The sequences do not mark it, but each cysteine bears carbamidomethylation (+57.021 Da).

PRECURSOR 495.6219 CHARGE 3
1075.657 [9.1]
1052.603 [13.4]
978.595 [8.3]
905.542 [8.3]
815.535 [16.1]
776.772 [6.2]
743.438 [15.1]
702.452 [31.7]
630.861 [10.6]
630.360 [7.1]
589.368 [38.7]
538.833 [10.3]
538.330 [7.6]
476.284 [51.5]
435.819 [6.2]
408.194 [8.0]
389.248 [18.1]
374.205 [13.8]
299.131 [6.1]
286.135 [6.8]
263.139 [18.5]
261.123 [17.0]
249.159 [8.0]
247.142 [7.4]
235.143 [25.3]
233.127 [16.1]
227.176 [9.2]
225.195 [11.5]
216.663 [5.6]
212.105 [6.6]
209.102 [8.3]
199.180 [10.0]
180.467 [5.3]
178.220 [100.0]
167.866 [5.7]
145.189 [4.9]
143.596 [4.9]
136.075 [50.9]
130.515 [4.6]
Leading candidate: VYFPYLLISK(gg)K
Estimated confidence: probable, 85%
Also possible: VYFPYLLISKK(gg), outside chance, 15%
These differ only in where the modification sits.
PTMs: a diglycine remnant of ubiquitin on K10 | Formula: C74H113N15O17 | Monoisotopic mass: 1483.8439 Da | Matched intensity: 57% | Cleavages seen: 8 of 10 | Species: Homo sapiens | Precursor neutral mass: 1483.844 Da
Assigned peaks, assuming the first:
1075.657 [9.1] <y8>
1052.603 [13.4] <unknown>
978.595 [8.3] <y7>
905.542 [8.3] <unknown>
815.535 [16.1] <y6>
776.772 [6.2] <unknown>
743.438 [15.1] <unknown>
702.452 [31.7] <y5>
630.861 [10.6] <unknown>
630.360 [7.1] <unknown>
589.368 [38.7] <y4>
538.833 [10.3] <unknown>
538.330 [7.6] <y8^2>
476.284 [51.5] <y3>
435.819 [6.2] <unknown>
408.194 [8.0] <YFP internal>
389.248 [18.1] <y2>
374.205 [13.8] <PYL internal>
299.131 [6.1] <unknown>
286.135 [6.8] <unknown>
263.139 [18.5] <b2>
261.123 [17.0] <PY internal>
249.159 [8.0] <unknown>
247.142 [7.4] <unknown>
235.143 [25.3] <a2>
233.127 [16.1] <PY-CO internal>
227.176 [9.2] <LL internal>
225.195 [11.5] <unknown>
216.663 [5.6] <unknown>
212.105 [6.6] <unknown>
209.102 [8.3] <unknown>
199.180 [10.0] <LL-CO internal>
180.467 [5.3] <unknown>
178.220 [100.0] <unknown>
167.866 [5.7] <unknown>
145.189 [4.9] <unknown>
143.596 [4.9] <unknown>
136.075 [50.9] <imm(Y)>
130.515 [4.6] <unknown>

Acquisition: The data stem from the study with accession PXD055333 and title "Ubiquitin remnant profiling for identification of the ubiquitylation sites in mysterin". Species sampled: Homo sapiens. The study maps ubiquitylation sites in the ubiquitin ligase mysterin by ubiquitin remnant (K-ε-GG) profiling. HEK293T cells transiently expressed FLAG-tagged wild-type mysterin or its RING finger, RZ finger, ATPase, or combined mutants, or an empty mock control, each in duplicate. Digest: trypsin. MS/MS on Orbitrap Fusion Lumos, fragmentation by HCD.